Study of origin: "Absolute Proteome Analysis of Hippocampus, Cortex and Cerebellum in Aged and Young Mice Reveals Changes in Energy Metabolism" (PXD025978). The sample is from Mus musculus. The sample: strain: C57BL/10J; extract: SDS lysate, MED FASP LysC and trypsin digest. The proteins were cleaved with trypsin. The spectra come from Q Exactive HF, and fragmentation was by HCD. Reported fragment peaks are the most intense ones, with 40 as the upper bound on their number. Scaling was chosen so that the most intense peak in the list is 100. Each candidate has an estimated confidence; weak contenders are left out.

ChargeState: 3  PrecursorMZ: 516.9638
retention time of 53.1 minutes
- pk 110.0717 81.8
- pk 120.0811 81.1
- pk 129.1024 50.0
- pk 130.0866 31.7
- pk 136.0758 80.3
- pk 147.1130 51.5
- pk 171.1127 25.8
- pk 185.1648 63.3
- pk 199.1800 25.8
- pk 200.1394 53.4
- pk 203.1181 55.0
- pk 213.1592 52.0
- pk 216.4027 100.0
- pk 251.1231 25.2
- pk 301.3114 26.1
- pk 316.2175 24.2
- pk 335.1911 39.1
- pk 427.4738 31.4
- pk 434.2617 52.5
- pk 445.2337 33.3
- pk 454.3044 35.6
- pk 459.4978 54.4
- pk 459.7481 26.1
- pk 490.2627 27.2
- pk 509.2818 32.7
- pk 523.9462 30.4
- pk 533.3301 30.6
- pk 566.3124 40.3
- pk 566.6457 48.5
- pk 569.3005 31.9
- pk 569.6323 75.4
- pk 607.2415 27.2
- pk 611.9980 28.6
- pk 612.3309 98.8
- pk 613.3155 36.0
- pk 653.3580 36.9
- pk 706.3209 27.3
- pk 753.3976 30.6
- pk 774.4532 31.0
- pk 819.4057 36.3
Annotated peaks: 136.0758: immonium Y; 434.2617: y4; 147.1130: y1; 129.1024: y1-H2O; 335.1911: y3; 130.0866: y1-NH3; 774.4532: b6; 533.3301: y5; 199.1800: a2
Candidate sequences:
1) LIRYIDNQVVSTK: 90%
PTMs: none
Formula: C69H117N19O21
Calculated monoisotopic mass: 1547.8671 Da
Mass error: +1.6 ppm
Intensity explained: 22%
Protein match: CUE domain-containing protein 2 (Cuedc2, Q9CXX9)
Protein positions: 241-253
Species: Mus musculus
Residues whose order the peaks leave open: L1-D6, N7-Q8, S11-T12